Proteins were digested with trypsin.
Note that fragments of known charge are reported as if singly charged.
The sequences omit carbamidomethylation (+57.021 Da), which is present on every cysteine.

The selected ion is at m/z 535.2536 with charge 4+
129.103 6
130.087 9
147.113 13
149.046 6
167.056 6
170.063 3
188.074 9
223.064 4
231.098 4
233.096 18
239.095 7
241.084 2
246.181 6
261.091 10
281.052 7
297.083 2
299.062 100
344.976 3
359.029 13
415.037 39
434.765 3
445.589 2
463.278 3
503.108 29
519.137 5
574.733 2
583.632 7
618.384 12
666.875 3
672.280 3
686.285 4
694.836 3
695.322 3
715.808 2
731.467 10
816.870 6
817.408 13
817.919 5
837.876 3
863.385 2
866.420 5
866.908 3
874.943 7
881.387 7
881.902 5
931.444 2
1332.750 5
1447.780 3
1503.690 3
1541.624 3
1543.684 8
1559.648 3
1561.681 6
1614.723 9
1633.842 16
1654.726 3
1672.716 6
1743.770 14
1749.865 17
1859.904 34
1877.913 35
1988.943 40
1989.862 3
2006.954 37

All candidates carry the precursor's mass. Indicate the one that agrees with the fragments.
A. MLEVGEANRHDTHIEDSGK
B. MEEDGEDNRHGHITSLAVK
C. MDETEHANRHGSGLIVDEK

B, that is, MEEDGEDNRHGHITSLAVK. Count the b and y ions that match: 3 for A, 15 for B and 2 for C.

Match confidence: 0.99
Fragment assignments: 1988.94 is y18-H2O | 2006.95 is y18 | 1877.91 is y17 | 1859.90 is y17-H2O | 233.10 is a2 | 1633.84 is y15 | 147.11 is y1 | 618.38 is y6 | 261.09 is b2 | 731.47 is y7 | 130.09 is y1-NH3 | 583.63 is y16+++ | 874.94 is y16++ | 129.10 is y1-H2O | 246.18 is y2 | 1332.75 is y12 | 866.42 is y16-NH3++ | 434.77 is y8++ | 463.28 is y9++ | 666.88 is y12++ | 1447.78 is y13